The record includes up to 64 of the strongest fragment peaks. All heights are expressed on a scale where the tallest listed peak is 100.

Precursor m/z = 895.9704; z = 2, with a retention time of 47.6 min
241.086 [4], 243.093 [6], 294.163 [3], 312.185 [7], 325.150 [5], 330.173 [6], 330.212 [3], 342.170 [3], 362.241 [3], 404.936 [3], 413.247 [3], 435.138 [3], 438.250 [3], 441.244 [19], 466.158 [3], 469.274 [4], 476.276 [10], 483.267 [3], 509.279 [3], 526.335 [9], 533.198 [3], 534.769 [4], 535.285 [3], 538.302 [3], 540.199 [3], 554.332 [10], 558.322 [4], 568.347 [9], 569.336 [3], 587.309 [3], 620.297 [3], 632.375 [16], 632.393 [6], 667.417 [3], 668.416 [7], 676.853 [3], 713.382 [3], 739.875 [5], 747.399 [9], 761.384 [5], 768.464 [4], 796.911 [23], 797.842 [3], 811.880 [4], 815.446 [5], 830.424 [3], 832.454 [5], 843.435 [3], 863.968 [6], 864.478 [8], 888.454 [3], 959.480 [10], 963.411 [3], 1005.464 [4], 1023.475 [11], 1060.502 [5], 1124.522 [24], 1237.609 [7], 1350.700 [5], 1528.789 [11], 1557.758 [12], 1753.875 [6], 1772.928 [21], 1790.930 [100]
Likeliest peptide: VVNQLLTEM[+15.9949]DGVNSKK
Estimated confidence: 99%
Modified residues: oxidation on M9
Chemical formula: C75H131N21O27S
Calculated monoisotopic mass: 1789.9244 Da
Cleavages seen: 10 of 15
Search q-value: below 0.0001
Protein match: Cell division cycle protein 48 (cdc48, Q9P3A7)
Position in protein: 619-634
Taxon: Schizosaccharomyces pombe
Measured neutral mass: 1789.926 Da
Stretches of unproven order: E8-M9, G11-V12, S14-K16
Peak annotations: 362.241 is y3; 441.244 is b4; 476.276 is y4; 526.335 is a5; 554.332 is b5; 558.322 is y5-NH3; 632.375 is y6; 667.417 is b6; 739.875 is y13^2; 747.399 is y7; 768.464 is b7; 796.911 is y14^2; 863.968 is precursor-CH4SO^2; 959.480 is y9-CH4SO; 1005.464 is y9-H2O; 1023.475 is y9; 1124.522 is y10; 1237.609 is y11; 1350.700 is y12; 1528.789 is y14-CH4SO; 1790.930 is precursor

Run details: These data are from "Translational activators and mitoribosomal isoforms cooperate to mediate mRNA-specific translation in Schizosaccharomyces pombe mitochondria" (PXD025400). Sample from Schizosaccharomyces pombe 927. Conditions of this sample: material: mitochondria; extract: anti-cMyc immunoprecipitate. Protein cleavage by trypsin. For these measurements the instrument was timsTOF Pro.